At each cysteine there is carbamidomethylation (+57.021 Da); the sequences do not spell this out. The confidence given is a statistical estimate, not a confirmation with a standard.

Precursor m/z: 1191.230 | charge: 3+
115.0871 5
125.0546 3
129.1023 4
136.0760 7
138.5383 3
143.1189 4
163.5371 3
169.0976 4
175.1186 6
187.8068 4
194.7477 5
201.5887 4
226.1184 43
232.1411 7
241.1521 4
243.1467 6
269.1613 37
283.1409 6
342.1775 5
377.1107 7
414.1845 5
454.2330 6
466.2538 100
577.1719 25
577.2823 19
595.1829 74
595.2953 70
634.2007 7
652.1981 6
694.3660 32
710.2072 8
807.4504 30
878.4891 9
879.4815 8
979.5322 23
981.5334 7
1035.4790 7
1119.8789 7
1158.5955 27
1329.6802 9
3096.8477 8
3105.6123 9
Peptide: [Acetyl]-LDPQCWGVNVQPYSGSPANFAVYTALVEPHGR (prob. 90%)
Mods: acetylation on the N-terminus
Elemental formula: C161H235N43O48S
Share of listed intensity explained: 54%
Bond coverage: 8 of 31
Protein: Serine hydroxymethyltransferase, cytosolic (SHMT1, P34896)
Location: 106-137
Organism: Homo sapiens
Measured neutral mass: 3570.668 Da
Residues the ladder does not order: L1-Y23, P29-H30
Annotated peaks: 136.0760 imm Y | 169.0976 PA internal | 175.1186 y1 | 226.1184 PQ internal | 232.1411 y2 | 283.1409 PAN internal | 342.1775 NVQ internal | 466.2538 y4 | 577.2823 y5-H2O | 595.2953 y5 | 694.3660 y6 | 807.4504 y7 | 878.4891 y8 | 979.5322 y9

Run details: This one is from Homo sapiens. The digest was prepared with trypsin. Method used for fragmentation: HCD.